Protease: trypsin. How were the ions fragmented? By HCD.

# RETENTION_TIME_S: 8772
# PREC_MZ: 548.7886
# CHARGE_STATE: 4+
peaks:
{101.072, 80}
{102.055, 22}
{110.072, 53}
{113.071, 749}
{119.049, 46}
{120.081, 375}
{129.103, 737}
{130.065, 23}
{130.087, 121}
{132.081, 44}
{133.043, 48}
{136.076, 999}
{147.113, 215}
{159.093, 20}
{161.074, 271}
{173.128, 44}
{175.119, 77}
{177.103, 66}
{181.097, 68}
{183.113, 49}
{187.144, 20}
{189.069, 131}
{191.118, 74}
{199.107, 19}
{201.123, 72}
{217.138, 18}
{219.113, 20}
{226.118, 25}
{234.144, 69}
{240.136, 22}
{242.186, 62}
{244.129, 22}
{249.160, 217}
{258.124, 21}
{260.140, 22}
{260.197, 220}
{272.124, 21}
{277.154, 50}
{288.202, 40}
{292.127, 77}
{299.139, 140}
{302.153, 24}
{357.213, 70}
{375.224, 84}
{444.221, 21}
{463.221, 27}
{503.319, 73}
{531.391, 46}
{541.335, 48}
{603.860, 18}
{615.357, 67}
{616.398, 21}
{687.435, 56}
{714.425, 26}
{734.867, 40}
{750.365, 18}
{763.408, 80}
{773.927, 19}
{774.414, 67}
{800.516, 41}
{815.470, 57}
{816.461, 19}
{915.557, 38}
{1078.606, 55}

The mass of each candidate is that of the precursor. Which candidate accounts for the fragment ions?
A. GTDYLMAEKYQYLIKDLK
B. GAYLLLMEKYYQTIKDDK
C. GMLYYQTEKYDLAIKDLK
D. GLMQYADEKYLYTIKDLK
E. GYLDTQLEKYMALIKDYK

The answer is C. The counts of b and y ions that match are 5 for A, 2 for B, 12 for C, 6 for D and 2 for E.

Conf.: near certain, 99%
Marked peaks: 101.072 (imm(Q)) | 102.055 (imm(E)) | 129.103 (y1-H2O) | 130.087 (y1-NH3) | 136.076 (imm(Y)) | 147.113 (y1) | 161.074 (a2) | 189.069 (b2) | 242.186 (y2-H2O) | 260.197 (y2) | 302.153 (b3) | 357.213 (y3-H2O) | 375.224 (y3) | 463.221 (YDLA internal) | 503.319 (y4) | 603.860 (y10 2+) | 616.398 (y5) | 687.435 (y6) | 773.927 (y13-H2O 2+) | 774.414 (y13-NH3 2+) | 800.516 (y7) | 915.557 (y8) | 1078.606 (y9)